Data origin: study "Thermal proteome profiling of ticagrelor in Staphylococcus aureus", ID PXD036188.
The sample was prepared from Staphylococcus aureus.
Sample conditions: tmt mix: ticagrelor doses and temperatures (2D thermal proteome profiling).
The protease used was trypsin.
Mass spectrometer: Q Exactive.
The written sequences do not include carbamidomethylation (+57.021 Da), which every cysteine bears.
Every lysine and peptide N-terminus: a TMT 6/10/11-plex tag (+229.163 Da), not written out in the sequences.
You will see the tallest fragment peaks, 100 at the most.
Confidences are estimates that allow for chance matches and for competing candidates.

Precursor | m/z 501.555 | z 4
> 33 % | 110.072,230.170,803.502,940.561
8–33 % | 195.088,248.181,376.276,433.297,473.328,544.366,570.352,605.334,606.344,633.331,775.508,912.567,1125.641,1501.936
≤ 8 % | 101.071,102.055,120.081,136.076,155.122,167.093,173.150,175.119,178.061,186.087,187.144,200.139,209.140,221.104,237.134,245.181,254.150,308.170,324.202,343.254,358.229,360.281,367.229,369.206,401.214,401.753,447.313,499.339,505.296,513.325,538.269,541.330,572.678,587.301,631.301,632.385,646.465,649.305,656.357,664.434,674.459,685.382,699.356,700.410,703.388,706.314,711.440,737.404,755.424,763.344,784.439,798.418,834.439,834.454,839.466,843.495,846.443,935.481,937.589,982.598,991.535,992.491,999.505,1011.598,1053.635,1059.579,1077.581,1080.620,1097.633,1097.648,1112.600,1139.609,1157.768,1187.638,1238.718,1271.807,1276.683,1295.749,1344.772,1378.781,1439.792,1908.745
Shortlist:
- HEHVNLKDVPK (near certain, 98%)
Chemical formula: C82[13C]12H154N21[15N]3O23
Calculated monoisotopic mass: 2002.1932 Da
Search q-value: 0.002
Precursor neutral mass: 2002.191 Da
Residues whose order the peaks leave open: E2-H3, L6-V9
What each peak is: 102.055 E immonium, 110.072 H immonium, 230.170 cleaved tag, 367.229 b1, 376.276 y1, 473.328 y2, 605.334 a3, 633.331 b3, 846.443 b5, 1157.768 y6, 1271.807 y7